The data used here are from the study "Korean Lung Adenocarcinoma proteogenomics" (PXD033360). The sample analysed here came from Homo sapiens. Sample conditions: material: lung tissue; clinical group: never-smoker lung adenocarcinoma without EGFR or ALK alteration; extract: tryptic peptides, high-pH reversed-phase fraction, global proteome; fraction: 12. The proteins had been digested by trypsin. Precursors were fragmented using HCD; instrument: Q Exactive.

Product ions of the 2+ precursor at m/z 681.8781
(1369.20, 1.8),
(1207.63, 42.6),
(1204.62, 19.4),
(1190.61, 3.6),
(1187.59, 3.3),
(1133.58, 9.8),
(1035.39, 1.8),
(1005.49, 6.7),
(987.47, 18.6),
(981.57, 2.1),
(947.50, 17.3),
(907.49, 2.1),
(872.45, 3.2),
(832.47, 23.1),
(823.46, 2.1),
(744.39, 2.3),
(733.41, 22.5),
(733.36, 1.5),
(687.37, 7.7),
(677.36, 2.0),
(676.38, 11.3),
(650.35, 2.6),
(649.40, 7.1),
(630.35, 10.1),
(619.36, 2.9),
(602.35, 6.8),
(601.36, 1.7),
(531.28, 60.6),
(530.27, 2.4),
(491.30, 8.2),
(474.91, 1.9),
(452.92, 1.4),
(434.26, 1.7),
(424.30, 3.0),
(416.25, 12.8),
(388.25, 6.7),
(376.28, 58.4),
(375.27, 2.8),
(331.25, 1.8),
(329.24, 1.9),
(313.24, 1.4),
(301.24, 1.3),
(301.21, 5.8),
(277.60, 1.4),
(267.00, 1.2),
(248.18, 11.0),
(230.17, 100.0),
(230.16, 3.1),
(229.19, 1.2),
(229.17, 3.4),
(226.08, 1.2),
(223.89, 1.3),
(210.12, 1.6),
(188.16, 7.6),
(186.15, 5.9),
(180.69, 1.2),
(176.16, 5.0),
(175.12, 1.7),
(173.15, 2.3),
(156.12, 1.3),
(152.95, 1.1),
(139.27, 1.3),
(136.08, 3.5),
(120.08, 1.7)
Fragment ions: 376.28 (y1 +K[TMT6plex]), 491.30 (y2 +D), 619.36 (y3 +Q), 676.38 (y4 +G), 733.41 (y5 +G), 832.47 (y6 +V), 947.50 (y7 +D), 416.25 (b1 +[TMT6plex]-W), 531.28 (b2 +D), 630.35 (b3 +V), 687.37 (b4 +G), 744.39 (b5 +G), 872.45 (b6 +Q), 987.47 (b7 +D), 388.25 (a1), 602.35 (a3), 230.17 (tag ion)
ID: [TMT6plex]-WDVGGQDK[TMT6plex], strong
Modifications: a TMT 6/10/11-plex tag on the N-terminus and a TMT 6/10/11-plex tag on K8 | Precursor mass error: +5.2 ppm | Share of listed intensity explained: 66% | Cleavages seen: 7 of 7 | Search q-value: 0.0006 | Measured neutral mass: 1361.742 Da | Termini: one end was not made by the enzyme | Residues whose order the peaks leave open: none